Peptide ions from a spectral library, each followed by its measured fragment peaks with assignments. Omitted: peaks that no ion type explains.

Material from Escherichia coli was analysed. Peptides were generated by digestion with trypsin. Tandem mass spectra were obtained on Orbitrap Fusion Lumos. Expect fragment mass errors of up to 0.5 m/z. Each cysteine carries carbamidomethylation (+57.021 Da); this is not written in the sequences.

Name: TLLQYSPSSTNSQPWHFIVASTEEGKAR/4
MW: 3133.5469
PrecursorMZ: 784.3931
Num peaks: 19
157.0 16 y1-H2O
175.2 17 y1
187.0 100 a2
215.1 84 b2
246.1 20 y2
328.2 21 b3
431.2 42 y4
560.2 32 y5
790.4 17 y7
877.4 27 y8
948.4 66 y9
949.4 25 y9 iso1
1047.5 44 y10
1048.4 20 y10 iso1
1079.4 23 y19^2
1123.1 13 y20^2
1160.6 73 y11
1307.6 37 y12
1444.8 18 y13
How sure: 0.99

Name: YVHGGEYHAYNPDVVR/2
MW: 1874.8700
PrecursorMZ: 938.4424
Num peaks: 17
175.2 60 y1
235.2 21 a2
356.1 30 y3-NH3
373.3 65 y3
382.2 67 b3-H2O
400.2 64 b3
471.2 19 y4-NH3
508.0 23 b9^2
585.2 54 y5
682.3 30 y6-NH3 or y11^2
806.1 18 b7
862.3 35 y7
863.3 16 y7 iso1
933.4 100 y8
1070.5 21 y9
1476.5 53 y13
1477.6 32 y13 iso1
How sure: 0.99

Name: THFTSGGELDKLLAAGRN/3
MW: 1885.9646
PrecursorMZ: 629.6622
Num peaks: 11
221.1 30 b2-H2O
239.1 100 b2
244.1 18 b4^2
272.1 31 y2-NH3
346.1 12 y3
386.2 26 b3
417.2 18 y4
487.2 25 b4
601.2 29 y6
714.4 15 y7
842.6 12 y8
How sure: 0.99

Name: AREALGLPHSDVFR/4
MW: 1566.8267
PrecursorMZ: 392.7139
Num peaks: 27
158.1 11 y1-NH3
175.1 41 y1
211.1 43 y3^2 or b2-NH3
228.1 34 b2
305.2 18 y2-NH3
322.1 12 y2
329.2 34 a3
340.2 16 b3-NH3
357.2 65 b3
358.2 10 b3 iso1
411.2 8 b4-NH3
420.2 12 y7-H2O^2
421.2 49 y3
422.3 8 y3 iso1
428.2 87 b4
513.3 10 a5
536.3 20 y4
537.2 7 y4 iso1
570.3 9 a6
598.3 22 b6
599.3 8 b6 iso1
605.2 11 y5-H2O
623.3 100 y5
624.3 32 y5 iso1
760.4 75 y6
761.2 7 y6 iso1
857.3 19 y7
How sure: 0.99

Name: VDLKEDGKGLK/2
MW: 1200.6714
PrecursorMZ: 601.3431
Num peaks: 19
129.1 100 y1-H2O
147.1 26 y1
215.1 13 b2
242.2 16 y2-H2O
299.2 6 y3-H2O
317.2 65 y3
328.2 14 b3
427.3 28 y4-H2O
428.7 6 y8-H2O^2
437.8 16 y8^2
438.3 7 b4-H2O
494.3 20 y9^2
502.2 11 y5
617.3 12 y6
700.2 7 b6
746.4 39 y7
747.3 12 y7 iso1
874.4 14 y8
875.4 8 y8 iso1
How sure: 0.99